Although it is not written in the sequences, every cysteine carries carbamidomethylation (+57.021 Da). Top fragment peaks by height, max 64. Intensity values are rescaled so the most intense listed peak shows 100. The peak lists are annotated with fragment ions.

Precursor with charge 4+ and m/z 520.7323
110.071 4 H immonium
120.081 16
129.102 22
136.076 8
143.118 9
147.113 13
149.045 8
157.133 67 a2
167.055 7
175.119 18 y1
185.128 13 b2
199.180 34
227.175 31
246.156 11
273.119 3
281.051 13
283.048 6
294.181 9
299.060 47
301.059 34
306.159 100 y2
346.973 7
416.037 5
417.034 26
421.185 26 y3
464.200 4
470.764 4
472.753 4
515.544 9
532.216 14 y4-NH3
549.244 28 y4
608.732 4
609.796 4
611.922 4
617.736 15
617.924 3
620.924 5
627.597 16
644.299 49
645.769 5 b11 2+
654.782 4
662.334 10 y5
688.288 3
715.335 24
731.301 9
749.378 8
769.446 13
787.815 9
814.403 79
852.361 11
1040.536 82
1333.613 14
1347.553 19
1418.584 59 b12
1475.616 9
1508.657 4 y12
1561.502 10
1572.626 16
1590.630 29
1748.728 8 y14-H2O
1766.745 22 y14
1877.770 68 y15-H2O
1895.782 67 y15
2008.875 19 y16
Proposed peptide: ALEEETKNHEAQIQDMR, carrying a calcium ion in place of two protons (+37.947 Da) at an undetermined site
How sure: 0.90
Species: Homo sapiens
Precursor neutral mass: 2078.900 Da

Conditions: The sample analysed here came from Homo sapiens. The sample: strain: Jurkat T cells with Raji B cells; material: cell lysate; extract: Strep-Tactin affinity purification of PD-1 complexes. The enzyme used for digestion was trypsin. Instrument | Orbitrap Fusion Lumos. Multiply charged fragments may be listed at their singly charged m/z, since the data were charge-deconvoluted.